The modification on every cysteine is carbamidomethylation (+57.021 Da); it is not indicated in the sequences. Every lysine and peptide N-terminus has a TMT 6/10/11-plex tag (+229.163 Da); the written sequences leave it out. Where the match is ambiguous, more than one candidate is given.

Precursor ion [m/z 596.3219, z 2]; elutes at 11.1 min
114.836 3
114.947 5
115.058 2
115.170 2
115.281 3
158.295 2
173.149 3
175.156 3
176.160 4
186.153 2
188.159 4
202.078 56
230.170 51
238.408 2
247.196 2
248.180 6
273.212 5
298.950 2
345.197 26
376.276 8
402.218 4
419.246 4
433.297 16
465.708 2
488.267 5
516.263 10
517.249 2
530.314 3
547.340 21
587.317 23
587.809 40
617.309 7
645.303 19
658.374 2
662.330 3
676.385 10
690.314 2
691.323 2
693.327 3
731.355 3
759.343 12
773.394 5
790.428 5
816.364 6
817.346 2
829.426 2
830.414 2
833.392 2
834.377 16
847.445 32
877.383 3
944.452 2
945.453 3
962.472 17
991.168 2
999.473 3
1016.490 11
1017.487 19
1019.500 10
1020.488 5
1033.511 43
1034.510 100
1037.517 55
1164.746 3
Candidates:
#1 DGNENGK (firm)
Elemental formula: C43[13C]8H84N12[15N]2O18
Mass error: -0.4 ppm
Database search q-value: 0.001
Measured neutral mass: 1190.629 Da
Order not fixed by the main ion series: none
Interpreted peaks:
376.28 y1
433.30 y2
547.34 y3
676.39 y4
790.43 y5
847.45 y6
345.20 b1
402.22 b2
516.26 b3
645.30 b4
759.34 b5
816.36 b6
530.31 y3-17
658.37 y4-18
773.39 y5-17
830.41 y6-17
488.27 a3
617.31 a4
731.36 a5
587.32 parent-18^2
587.81 parent-17^2
230.17 tag ion

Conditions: Sample species: Chryseobacterium sp. P567. Experimental condition: strain: WX1; material: cells; time: 24 h; medium: doxycycline degradation medium. The protease here was trypsin. Data were collected with HCD fragmentation on Orbitrap Exploris 480.